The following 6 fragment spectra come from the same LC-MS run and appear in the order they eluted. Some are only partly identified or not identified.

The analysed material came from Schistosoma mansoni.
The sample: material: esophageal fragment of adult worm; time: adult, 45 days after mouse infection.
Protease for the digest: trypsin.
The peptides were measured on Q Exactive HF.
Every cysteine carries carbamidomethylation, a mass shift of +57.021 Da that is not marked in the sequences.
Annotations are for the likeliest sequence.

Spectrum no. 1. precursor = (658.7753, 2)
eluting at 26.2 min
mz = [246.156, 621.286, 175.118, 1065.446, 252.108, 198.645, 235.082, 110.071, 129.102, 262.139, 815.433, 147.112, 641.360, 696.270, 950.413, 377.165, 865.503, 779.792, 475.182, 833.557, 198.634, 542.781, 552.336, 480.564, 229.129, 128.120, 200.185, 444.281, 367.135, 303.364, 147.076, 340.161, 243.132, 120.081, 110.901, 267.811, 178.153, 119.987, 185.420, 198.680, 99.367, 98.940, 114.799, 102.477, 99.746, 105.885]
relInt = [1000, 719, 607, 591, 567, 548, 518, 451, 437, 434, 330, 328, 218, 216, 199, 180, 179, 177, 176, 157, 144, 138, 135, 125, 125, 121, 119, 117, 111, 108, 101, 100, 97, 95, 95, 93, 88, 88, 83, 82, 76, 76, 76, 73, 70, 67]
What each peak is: {"imm H": 110.071, "imm F": 120.081, "y(1)-H2O+": 129.102, "y(1)+": 147.112, "b(2)-NH3+": 235.082, "b(2)+": 252.108, "y(2)+": 262.139, "b(3)+": 367.135, "y(3)+": 377.165, "int(PFDD)": 475.182, "y(5)+": 621.286, "b(6)+": 696.270, "y(8)+": 950.413, "y(9)+": 1065.446}
Candidate: NHDTNNPFDDK
Estimated confidence: 0.99
Alternative assignments: none
Theoretical neutral mass: 1315.5429 Da | Taxon: Schistosoma mansoni

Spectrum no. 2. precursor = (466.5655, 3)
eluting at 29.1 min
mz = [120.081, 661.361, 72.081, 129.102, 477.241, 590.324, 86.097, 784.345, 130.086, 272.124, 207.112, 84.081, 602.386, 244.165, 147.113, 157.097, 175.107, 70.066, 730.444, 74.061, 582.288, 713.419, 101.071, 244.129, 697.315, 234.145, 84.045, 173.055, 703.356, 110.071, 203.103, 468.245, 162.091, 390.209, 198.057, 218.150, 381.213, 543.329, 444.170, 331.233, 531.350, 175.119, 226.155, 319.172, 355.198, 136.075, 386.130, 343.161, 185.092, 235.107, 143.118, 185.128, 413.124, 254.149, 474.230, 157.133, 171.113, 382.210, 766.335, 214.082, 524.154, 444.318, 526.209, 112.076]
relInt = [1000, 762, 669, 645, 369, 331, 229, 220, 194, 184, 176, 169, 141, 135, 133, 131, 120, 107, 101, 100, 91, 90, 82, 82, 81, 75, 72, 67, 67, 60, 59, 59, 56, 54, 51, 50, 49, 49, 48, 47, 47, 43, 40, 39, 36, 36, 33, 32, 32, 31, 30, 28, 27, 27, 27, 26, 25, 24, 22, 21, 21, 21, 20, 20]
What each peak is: {"imm P": 70.066, "imm V": 72.081, "y(1)++": 74.061, "imm Q-NH3": 84.045, "imm K-NH3": 84.081, "imm L/I": 86.097, "imm Q": 101.071, "imm H": 110.071, "a(2)+": 129.102, "y(1)-NH3+": 130.086, "y(1)+": 147.113, "b(2)+": 157.097, "y(2)-H2O+": 226.155, "b(3)+": 244.129, "y(2)+": 244.165, "int(HCD)": 413.124, "int(HCDI)": 526.209}
Candidate: GVSSGIQHCDIPK
Estimated confidence: 0.85
Alternative assignments: none
Theoretical neutral mass: 1396.6769 Da | Taxon: Schistosoma mansoni
Probably mixed in: DGVALSAGSR/2 at m/z 466.74, with b(2)+ 173.055, y(1)+ 175.119, b(3)+ 272.124, y(3)+ 319.172, b(4)+ 343.161, y(4)+ 390.209, y(5)+ 477.241, y(6)+ 590.324, y(7)+ 661.361

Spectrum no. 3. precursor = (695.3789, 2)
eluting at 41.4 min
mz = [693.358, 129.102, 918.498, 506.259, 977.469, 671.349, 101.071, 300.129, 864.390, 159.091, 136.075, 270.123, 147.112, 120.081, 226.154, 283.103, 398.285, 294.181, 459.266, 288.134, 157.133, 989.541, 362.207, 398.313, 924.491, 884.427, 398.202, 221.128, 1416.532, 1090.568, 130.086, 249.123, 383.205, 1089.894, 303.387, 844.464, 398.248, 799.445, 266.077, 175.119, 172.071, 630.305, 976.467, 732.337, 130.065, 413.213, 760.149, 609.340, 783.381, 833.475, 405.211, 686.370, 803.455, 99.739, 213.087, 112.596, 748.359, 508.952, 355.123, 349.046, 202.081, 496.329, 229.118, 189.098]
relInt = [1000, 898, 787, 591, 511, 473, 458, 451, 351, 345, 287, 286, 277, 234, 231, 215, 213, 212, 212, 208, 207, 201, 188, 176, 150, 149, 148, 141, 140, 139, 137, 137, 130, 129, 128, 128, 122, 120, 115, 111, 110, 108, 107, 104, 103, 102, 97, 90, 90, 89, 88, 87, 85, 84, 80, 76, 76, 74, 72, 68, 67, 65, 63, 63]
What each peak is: {"imm F": 120.081, "y(1)-H2O+": 129.102, "y(1)-NH3+": 130.086, "y(1)+": 147.112, "imm W": 159.091, "b(2)-H2O+": 270.123, "b(2)+": 288.134, "b(3)-H2O+": 383.205, "precursor-H2O++": 686.370, "y(6)+": 693.358, "y(8)+": 918.498, "y(9)+": 989.541}
Candidate: WTIAPKPTNFSK
Estimated confidence: 0.90
Alternative assignments: none
Theoretical neutral mass: 1388.7452 Da | Taxon: Schistosoma mansoni
Probably mixed in: NGQLIDQNPDFK/2 at m/z 694.84, with b(2)+ 172.071, y(2)+ 294.181, b(3)+ 300.129, b(4)+ 413.213, y(4)+ 506.259, y(6)+ 748.359, y(8)+ 976.467

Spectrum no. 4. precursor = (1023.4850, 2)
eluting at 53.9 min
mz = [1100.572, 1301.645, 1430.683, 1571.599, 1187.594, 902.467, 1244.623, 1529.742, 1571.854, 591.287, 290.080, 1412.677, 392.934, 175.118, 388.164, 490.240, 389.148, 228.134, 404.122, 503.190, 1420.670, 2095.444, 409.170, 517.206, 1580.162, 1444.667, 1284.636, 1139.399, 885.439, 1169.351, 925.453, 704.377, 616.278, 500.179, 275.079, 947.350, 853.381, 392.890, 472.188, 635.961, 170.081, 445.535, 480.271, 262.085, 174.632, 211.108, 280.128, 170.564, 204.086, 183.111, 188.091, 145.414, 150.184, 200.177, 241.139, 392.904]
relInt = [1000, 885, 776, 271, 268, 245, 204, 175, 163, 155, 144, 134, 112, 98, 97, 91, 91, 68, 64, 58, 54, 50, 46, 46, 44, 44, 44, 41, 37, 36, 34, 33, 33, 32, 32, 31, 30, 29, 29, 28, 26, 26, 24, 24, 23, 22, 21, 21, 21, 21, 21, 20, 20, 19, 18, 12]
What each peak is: {"y(1)+": 175.118, "b(2)-NH3+": 211.108, "b(2)+": 228.134, "int(CE-CO)": 262.085, "int(NC)": 275.079, "int(CE)": 290.080, "b(3)+": 388.164, "int(CEV)": 389.148, "int(NCE)": 404.122, "y(3)+": 490.240, "b(4)-NH3+": 500.179, "int(NCEV)": 503.190, "b(4)+": 517.206, "y(4)+": 591.287, "b(5)+": 616.278, "y(5)+": 704.377, "y(7)-NH3+": 885.439, "y(7)+": 902.467, "y(9)+": 1100.572, "y(10)+": 1187.594, "y(11)+": 1244.623, "y(12)+": 1301.645, "y(13)-H2O+": 1412.677, "y(13)+": 1430.683, "y(14)+": 1529.742}
Candidate: LNCEVEGGSPTPTLTWER
Estimated confidence: 0.99
Alternative assignments: none
Theoretical neutral mass: 2044.9524 Da | Taxon: Schistosoma mansoni

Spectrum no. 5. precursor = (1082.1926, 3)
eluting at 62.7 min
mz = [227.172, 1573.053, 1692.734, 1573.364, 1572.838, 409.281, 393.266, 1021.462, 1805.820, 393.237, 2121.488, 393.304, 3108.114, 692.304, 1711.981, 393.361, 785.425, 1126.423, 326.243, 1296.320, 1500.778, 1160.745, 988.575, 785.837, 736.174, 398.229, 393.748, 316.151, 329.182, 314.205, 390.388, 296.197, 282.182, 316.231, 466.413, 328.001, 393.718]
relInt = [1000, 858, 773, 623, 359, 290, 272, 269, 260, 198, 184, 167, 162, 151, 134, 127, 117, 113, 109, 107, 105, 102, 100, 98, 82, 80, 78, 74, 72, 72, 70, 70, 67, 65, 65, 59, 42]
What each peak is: {"b(2)+": 227.172, "int(LVT-H2O)": 296.197, "int(LVT)": 314.205, "int(TVD)": 316.151, "b(3)+": 326.243, "y(3)-H2O+": 329.182, "b(4)-H2O+": 409.281, "y(6)+": 692.304, "y(9)+": 1021.462, "y(16)+": 1692.734, "y(17)+": 1805.820}
Candidate: ILVTVDGLNDDGNLIGAANDDKTLDCNAEAK
Estimated confidence: 0.60
Alternative assignments: none

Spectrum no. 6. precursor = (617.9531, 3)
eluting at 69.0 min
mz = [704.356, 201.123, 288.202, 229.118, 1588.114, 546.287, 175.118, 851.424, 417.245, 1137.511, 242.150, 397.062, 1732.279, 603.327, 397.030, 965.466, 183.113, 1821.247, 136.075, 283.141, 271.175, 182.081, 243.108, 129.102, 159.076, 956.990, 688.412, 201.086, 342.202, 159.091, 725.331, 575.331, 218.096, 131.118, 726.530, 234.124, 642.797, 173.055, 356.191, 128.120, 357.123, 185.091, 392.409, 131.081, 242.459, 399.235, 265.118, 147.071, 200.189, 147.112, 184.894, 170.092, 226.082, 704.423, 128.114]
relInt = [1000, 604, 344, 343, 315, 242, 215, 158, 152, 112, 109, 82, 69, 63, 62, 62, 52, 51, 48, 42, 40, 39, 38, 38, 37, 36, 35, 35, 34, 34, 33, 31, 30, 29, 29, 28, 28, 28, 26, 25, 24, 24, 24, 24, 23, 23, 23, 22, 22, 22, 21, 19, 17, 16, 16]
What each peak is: {"int(SA-CO)": 131.081, "int(SA)": 159.076, "int(GD)": 173.055, "y(1)+": 175.118, "int(AE)": 201.086, "a(2)+": 201.123, "b(2)+": 229.118, "int(LQ)": 242.150, "int(QN)": 243.108, "y(2)-NH3+": 271.175, "y(2)+": 288.202, "b(3)+": 342.202, "int(LQN)": 356.191, "y(3)-H2O+": 399.235, "y(3)+": 417.245, "y(4)+": 546.287, "y(6)+": 704.356, "y(7)+": 851.424, "y(8)+": 965.466, "y(10)+": 1137.511}
Candidate: DLLQNMGDNFSAEEIR
Estimated confidence: 0.99
Alternative assignments: none
Theoretical neutral mass: 1850.8469 Da | Taxon: Schistosoma mansoni